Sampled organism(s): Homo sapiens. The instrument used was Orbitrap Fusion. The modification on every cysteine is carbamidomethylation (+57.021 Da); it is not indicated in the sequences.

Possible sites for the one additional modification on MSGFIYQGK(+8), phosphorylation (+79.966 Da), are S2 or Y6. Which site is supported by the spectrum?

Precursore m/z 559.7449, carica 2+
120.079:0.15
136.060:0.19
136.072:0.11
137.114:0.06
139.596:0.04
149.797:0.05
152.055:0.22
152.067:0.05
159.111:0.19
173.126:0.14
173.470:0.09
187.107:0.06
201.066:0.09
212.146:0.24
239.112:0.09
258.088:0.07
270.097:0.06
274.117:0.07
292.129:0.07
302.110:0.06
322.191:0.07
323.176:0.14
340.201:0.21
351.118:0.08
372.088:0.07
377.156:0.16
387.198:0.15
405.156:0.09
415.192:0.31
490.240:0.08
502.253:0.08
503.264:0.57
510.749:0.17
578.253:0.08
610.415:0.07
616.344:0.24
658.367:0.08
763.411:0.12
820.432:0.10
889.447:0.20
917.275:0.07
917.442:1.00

Checked against y4 at 503.264, y5 at 616.344 and y6 at 763.411: S2 fits, no fit for Y6. The modification sits at S2, so the peptide is MS(ph)GFIYQGK(+8).

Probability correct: 99%
Peaks accounted for: 120.079 (imm(F)); 136.072 (imm(Y)); 137.114 (y1-H2O); 201.066 (b2-H3PO4); 212.146 (y2); 258.088 (b3-H3PO4); 322.191 (y3-H2O); 323.176 (y3-NH3); 340.201 (y3); 372.088 (int(S(ph)GF)); 405.156 (b4-H3PO4); 503.264 (y4); 510.749 (p-H3PO4^2+); 616.344 (y5); 763.411 (y6); 820.432 (y7); 889.447 (y8-H3PO4)